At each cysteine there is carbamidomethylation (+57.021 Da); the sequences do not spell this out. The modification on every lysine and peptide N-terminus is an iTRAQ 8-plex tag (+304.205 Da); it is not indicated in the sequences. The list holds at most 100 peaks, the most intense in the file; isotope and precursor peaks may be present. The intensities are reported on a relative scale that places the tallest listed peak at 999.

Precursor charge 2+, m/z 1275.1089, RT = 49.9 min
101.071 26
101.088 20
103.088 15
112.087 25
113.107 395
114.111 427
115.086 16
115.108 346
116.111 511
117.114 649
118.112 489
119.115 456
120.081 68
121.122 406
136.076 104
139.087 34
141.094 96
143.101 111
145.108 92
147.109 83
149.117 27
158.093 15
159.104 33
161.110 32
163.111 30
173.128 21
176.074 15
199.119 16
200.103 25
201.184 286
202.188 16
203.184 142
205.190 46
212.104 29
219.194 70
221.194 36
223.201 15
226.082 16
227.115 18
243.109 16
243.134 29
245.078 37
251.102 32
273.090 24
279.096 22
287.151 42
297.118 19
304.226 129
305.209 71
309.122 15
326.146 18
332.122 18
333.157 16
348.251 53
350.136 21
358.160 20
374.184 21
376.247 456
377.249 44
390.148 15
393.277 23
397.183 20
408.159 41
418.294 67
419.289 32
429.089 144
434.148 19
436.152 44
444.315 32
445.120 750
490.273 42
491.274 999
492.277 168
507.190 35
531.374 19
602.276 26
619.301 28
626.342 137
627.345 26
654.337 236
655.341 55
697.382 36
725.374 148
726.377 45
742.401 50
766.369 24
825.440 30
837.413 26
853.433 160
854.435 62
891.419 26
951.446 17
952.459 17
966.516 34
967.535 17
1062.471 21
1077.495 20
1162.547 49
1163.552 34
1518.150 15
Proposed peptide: ADYAQLLEDM[Oxidation]QNAFRSLED 0.99
Modifications: oxidation on M10
Formula: C102[13C]7H169N28[15N]O39S
Calculated monoisotopic mass: 2548.2058 Da
Matched intensity: 70%
Bond coverage: 10 of 18
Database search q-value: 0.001
Peak labels: [(619.301, "y5"), (766.369, "y6 +F"), (837.413, "y7 +A"), (951.446, "y8 +N"), (376.247, "b1 +A"), (491.274, "b2 +D"), (654.337, "b3 +Y"), (725.374, "b4 +A"), (853.433, "b5 +Q"), (966.516, "b6 +L"), (245.078, "y2-H2O"), (358.160, "y3-H2O"), (602.276, "y5-NH3"), (1062.471, "y9-NH3"), (1162.547, "y10-CH4SO"), (348.251, "a1"), (626.342, "a3"), (697.382, "a4"), (825.440, "a5"), (200.103, "int AQ"), (243.109, "int QN"), (243.134, "int LE"), (251.102, "int DY-CO"), (279.096, "int DY"), (333.157, "int NAF"), (350.136, "int DYA"), (390.148, "int M[Oxidation]QN"), (101.071, "Imm-Q"), (112.087, "Imm-R-NH3"), (136.076, "Imm-Y"), (305.209, "intact tag"), (113.107, "tag reporter"), (114.111, "tag reporter"), (115.108, "tag reporter"), (116.111, "tag reporter"), (117.114, "tag reporter"), (118.112, "tag reporter"), (119.115, "tag reporter"), (121.122, "tag reporter"), (377.249, "b1 isotope"), (492.277, "b2 isotope"), (627.345, "a3 isotope"), (655.341, "b3 isotope"), (726.377, "b4 isotope"), (854.435, "b5 isotope"), (952.459, "y8 isotope"), (967.535, "b6 isotope"), (1163.552, "y10-CH4SO isotope")]

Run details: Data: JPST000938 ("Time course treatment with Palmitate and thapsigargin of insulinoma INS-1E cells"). The biological material was derived from Rattus rattus. Sample details: material: INS-1E insulinoma cells; strain: INS-1E. Cleavage enzyme: trypsin. Fragmentation by HCD; spectra measured on LTQ Orbitrap Velos.